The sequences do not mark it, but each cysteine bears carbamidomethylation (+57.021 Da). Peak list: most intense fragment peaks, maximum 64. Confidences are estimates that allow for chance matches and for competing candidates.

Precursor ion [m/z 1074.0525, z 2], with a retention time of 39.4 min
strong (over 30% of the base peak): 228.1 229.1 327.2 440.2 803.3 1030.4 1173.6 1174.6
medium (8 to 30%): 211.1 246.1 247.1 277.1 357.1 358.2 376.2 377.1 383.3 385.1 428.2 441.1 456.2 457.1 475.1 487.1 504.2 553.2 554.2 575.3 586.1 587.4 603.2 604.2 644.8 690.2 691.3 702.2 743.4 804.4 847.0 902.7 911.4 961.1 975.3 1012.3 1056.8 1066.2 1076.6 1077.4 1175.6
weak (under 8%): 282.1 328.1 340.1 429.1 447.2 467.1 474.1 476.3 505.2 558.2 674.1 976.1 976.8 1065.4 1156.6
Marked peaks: 246.1 y2, 440.2 y4, 553.2 y5, 690.2 y6, 803.3 y7, 975.3 y9, 1076.6 y10, 1173.6 y11, 587.4 y11^2, 228.1 b2, 327.2 b3, 456.2 b4, 603.2 b5, 702.2 b6, 1156.6 y11-17, 211.1 b2-17, 428.2 a4, 575.3 a5, 441.1 y4 iso1, 554.2 y5 iso1, 604.2 b5 iso1, 1077.4 y10 iso1
Best match: VQVEFVSANPTGDLHLGHAR (0.99)
Modifications: none | Calculated monoisotopic mass: 2146.0919 Da | Mass error: -0.7 ppm | Bonds covered: 13 of 19 | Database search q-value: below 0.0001 | Order not shown by the fragments: V1-Q2, S7-N9, G12-D13, G17-H18, A19-R20

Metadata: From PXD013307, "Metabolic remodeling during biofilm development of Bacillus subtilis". The sample analysed here came from Bacillus subtilis subsp. subtilis NCIB 3610 = ATCC 6051 = DSM 10. The sample: strain: NCIB 3610; material: pellicle biofilm cells; time: 28 h. Protease: trypsin. The data were collected using HCD fragmentation. Fragment masses are of low resolution, good to about 0.5 m/z.